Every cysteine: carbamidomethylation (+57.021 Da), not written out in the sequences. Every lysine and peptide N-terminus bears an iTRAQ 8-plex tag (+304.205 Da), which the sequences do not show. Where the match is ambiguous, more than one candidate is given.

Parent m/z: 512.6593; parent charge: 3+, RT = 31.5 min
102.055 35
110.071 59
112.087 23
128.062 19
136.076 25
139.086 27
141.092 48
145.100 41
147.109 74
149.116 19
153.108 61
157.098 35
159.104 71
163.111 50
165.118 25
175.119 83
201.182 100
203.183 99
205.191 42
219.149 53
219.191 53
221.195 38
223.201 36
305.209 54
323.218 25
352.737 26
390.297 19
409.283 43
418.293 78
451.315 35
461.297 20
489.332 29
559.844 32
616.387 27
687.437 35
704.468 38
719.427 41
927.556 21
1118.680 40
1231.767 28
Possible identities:
  IATEIPKR, 99%
PTMs: only the fixed ones
Molecular formula: C55[13C]14H122N18[15N]2O18
Theoretical neutral mass: 1534.9656 Da
Bonds covered: 5 of 7
Measured neutral mass: 1534.956 Da
Stretches of unproven order: T3-E4, P6-K7
Marked peaks:
- immonium E, 102.06
- immonium R-NH3, 112.09
- y1, 175.12
- tag ion, 305.21
- y3^2, 352.74
- a1, 390.30
- y4^2, 409.28
- b1, 418.29
- b2, 489.33
- y7^2, 559.84
- y3-NH3, 687.44
- y3, 704.47
- b4, 719.43
- y7, 1118.68

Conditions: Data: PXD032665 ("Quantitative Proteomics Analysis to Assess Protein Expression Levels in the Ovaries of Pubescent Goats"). Species: Capra hircus. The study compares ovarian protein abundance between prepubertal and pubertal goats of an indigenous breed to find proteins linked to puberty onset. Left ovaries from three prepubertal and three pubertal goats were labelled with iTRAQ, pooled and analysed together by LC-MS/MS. The sample: strain: Anhui white goat; material: ovary; itraq mix: prepubertal and pubertal ovaries. Proteolytic enzyme: trypsin. Instrument | Q Exactive HF.